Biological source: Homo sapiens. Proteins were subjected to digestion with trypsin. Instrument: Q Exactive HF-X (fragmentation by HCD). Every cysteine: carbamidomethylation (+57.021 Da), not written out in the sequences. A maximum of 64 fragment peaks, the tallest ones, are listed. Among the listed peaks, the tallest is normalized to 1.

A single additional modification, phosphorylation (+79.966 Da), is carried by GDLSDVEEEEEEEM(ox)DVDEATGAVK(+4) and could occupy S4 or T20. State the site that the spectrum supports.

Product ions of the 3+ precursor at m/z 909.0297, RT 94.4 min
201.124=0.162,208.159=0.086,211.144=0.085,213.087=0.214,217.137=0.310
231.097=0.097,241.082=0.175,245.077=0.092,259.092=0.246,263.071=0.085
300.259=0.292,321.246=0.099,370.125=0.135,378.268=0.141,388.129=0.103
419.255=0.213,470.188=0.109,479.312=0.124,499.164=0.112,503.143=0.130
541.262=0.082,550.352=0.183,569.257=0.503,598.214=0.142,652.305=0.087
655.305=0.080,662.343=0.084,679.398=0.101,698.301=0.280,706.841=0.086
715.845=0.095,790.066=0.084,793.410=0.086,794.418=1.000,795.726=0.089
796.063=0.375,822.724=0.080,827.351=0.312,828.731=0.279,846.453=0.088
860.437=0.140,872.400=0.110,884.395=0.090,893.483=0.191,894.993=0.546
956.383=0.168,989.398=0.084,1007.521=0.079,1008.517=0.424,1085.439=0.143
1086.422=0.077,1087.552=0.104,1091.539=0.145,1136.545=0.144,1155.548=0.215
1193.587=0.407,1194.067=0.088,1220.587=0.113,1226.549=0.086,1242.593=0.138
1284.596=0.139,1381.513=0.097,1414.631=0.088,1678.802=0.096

There is a fit between y_8 at 794.418, y_10 at 1008.517 and y_11 at 1155.548 and S4, and none between y_8 at 794.418, y_10 at 1008.517 and y_11 at 1155.548 and T20. S4 carries the modification: GDLS(ph)DVEEEEEEEM(ox)DVDEATGAVK(+4).

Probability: 0.99
Fragment assignments:
321.25 y_3
378.27 y_4
479.31 y_5
550.35 y_6
679.40 y_7
794.42 y_8
893.48 y_9
1008.52 y_10
1155.55 y_11
1284.60 y_12
470.19 b_5-H3PO4
569.26 b_6-H3PO4
698.30 b_7-H3PO4
827.35 b_8-H3PO4
956.38 b_9-H3PO4
1085.44 b_10-H3PO4